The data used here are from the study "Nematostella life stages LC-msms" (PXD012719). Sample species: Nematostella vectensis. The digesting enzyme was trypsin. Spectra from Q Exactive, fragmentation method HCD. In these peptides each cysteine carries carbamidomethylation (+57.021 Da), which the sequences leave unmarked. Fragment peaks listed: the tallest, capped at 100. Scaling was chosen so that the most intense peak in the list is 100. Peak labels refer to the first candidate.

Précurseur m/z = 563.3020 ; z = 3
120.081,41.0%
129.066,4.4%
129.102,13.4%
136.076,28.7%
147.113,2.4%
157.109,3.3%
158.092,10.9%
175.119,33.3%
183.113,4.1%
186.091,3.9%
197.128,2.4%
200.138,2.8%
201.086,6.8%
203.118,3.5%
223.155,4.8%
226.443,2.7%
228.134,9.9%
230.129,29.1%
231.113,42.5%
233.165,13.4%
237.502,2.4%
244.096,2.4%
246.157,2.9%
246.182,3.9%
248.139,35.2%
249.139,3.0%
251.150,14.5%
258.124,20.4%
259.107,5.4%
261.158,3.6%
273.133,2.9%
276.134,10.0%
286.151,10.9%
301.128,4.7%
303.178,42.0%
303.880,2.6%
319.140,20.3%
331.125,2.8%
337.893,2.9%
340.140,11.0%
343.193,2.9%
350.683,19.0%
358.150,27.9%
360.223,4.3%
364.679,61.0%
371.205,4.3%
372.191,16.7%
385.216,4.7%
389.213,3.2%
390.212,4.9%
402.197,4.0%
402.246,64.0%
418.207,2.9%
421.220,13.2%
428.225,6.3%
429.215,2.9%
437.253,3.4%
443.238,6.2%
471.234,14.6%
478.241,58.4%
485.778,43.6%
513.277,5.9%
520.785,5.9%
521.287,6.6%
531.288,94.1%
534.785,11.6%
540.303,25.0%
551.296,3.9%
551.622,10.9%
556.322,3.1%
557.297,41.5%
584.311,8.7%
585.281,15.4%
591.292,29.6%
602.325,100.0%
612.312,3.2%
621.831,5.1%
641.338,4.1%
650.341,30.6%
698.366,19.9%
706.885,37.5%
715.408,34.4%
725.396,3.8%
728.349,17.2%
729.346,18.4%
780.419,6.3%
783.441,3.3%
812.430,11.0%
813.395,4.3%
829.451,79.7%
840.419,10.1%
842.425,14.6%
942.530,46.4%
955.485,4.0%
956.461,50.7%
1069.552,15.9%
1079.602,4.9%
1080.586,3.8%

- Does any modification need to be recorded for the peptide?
  The answer is no.

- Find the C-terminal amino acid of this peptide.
  It is arginine (R).

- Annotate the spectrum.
  175.119 -> y1+ +R, 246.157 -> y2+ +A, 303.178 -> y3+ +G, 402.246 -> y4+ +V, 531.288 -> y5+ +E, 602.325 -> y6+ +A, 715.408 -> y7+ +I, 829.451 -> y8+ +N, 942.530 -> y9+ +L, 1079.602 -> y10+ +H, 540.303 -> y10++, 621.831 -> y11++ +Y, 650.341 -> y12++ +G, 706.885 -> y13++ +L, 780.419 -> y14++ +F, 276.134 -> b2+ +QF, 157.109 -> y1-H2O+, 158.092 -> y1-NH3+, 286.151 -> y3-NH3+, 385.216 -> y4-NH3+, 513.277 -> y5-H2O+, 584.311 -> y6-H2O+, 812.430 -> y8-NH3+, 641.338 -> y12-H2O++, 698.366 -> y13-NH3++, 258.124 -> b2-H2O+, 259.107 -> b2-NH3+, 371.205 -> b3-H2O+, 372.191 -> b3-NH3+, 428.225 -> b4-H2O+, 429.215 -> b4-NH3+, 591.292 -> b5-H2O+, 728.349 -> b6-H2O+, 364.679 -> b6-H2O++, 842.425 -> b7-NH3+, 421.220 -> b7-H2O++, 955.485 -> b8-H2O+, 956.461 -> b8-NH3+, 478.241 -> b8-H2O++, 1069.552 -> b9-NH3+, 534.785 -> b9-H2O++, 248.139 -> a2+, 557.297 -> precursor-H2O+++, 129.066 -> internal GA, 200.138 -> internal LN-CO, 201.086 -> internal AE, 223.155 -> internal HL-CO, 228.134 -> internal LN, 233.165 -> internal FL-CO, 251.150 -> internal HL, 261.158 -> internal FL, 273.133 -> internal YH-CO, 301.128 -> internal YH, 358.150 -> internal GYH, 471.234 -> internal LGYH, 120.081 -> Imm-F, 136.076 -> Imm-Y

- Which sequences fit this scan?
  QFLGYHLNIAEVGAR
Confidence: 99%
Could also be: none

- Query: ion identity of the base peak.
  Peak m/z 602.325 -> y6+: the last 6 residues (AEVGAR), charge 1+.

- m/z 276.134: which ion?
  What appears at m/z 276.134 is b2+, namely the first 2 residues (QF), charge 1+.

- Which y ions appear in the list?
  y1, y2, y3, y4, y5, y6, y7, y8, y9, y10, y11, y12, y13 and y14.

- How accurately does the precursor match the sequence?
  The calculated value is m/z 563.3020, and the resulting error is 0.0 ppm.